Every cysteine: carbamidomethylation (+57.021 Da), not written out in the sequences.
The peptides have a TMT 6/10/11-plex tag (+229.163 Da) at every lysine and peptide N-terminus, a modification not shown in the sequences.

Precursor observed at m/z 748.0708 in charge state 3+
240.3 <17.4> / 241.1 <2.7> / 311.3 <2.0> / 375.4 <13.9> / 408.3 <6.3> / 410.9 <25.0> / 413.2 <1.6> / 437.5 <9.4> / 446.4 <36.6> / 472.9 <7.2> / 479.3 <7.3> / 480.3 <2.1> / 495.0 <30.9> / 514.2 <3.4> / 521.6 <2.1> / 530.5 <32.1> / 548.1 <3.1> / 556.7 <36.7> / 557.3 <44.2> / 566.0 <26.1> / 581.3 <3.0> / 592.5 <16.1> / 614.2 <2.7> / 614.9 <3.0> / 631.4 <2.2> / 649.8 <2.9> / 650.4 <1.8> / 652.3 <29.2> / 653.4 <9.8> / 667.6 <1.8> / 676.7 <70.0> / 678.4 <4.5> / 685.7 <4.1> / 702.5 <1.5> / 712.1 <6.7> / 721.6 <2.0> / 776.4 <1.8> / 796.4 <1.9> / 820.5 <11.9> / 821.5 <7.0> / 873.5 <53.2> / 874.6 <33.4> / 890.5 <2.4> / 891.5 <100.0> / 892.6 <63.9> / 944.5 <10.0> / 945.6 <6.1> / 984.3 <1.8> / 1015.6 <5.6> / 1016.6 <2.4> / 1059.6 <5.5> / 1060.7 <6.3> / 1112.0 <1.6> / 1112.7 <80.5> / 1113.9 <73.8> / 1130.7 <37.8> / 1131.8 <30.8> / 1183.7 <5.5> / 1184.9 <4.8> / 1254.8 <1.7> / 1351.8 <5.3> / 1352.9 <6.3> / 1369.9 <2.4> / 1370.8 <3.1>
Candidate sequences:
#1 GFFAPAAPAAPAAPVYTHTR (almost certain, 99%)
PTMs: only the fixed ones | Explained intensity: 76% | Cleavages seen: 12 of 19 | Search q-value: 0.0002 | Source protein: Store-operated calcium entry-associated regulatory factor (PAPYR_746, A0ABQ8UUC9) | Taxon: Paratrimastix pyriformis
Peaks accounted for:
240.3 <17.4> "?" / 241.1 <2.7> "?" / 311.3 <2.0> "?" / 375.4 <13.9> "b5(2+)" / 408.3 <6.3> "?" / 410.9 <25.0> "b6(2+)" / 413.2 <1.6> "?" / 437.5 <9.4> "y7(2+)" / 446.4 <36.6> "b7(2+)" / 472.9 <7.2> "y8(2+)" / 479.3 <7.3> "?" / 480.3 <2.1> "?" / 495.0 <30.9> "b8(2+)" / 514.2 <3.4> "y4" / 521.6 <2.1> "?" / 530.5 <32.1> "b9(2+)" / 548.1 <3.1> "?" / 556.7 <36.7> "?" / 557.3 <44.2> "?" / 566.0 <26.1> "b10(2+)" / 581.3 <3.0> "b3" / 592.5 <16.1> "y11(2+)" / 614.2 <2.7> "?" / 614.9 <3.0> "?" / 631.4 <2.2> "?" / 649.8 <2.9> "b12(2+)" / 650.4 <1.8> "?" / 652.3 <29.2> "b4" / 653.4 <9.8> "b4 13C" / 667.6 <1.8> "?" / 676.7 <70.0> "y13(2+)" / 678.4 <4.5> "?" / 685.7 <4.1> "b13(2+)" / 702.5 <1.5> "?" / 712.1 <6.7> "y14(2+)" / 721.6 <2.0> "?" / 776.4 <1.8> "?" / 796.4 <1.9> "?" / 820.5 <11.9> "b6" / 821.5 <7.0> "b6 13C" / 873.5 <53.2> "y7" / 874.6 <33.4> "y7 13C" / 890.5 <2.4> "?" / 891.5 <100.0> "b7" / 892.6 <63.9> "b7 13C" / 944.5 <10.0> "y8" / 945.6 <6.1> "y8 13C" / 984.3 <1.8> "?" / 1015.6 <5.6> "y9" / 1016.6 <2.4> "y9 13C" / 1059.6 <5.5> "b9" / 1060.7 <6.3> "?" / 1112.0 <1.6> "?" / 1112.7 <80.5> "y10" / 1113.9 <73.8> "?" / 1130.7 <37.8> "b10" / 1131.8 <30.8> "b10 13C" / 1183.7 <5.5> "y11" / 1184.9 <4.8> "y11 13C" / 1254.8 <1.7> "?" / 1351.8 <5.3> "?" / 1352.9 <6.3> "?" / 1369.9 <2.4> "b13" / 1370.8 <3.1> "?"

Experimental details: Organism(s): Paratrimastix pyriformis. Sample details: material: cells; tmt channels: differential centrifugation subcellular fractions (LOPIT). The protease used was trypsin. Tandem mass spectra were obtained on Orbitrap Fusion by means of CID fragmentation. Fragment masses are of low resolution, good to about 0.5 m/z.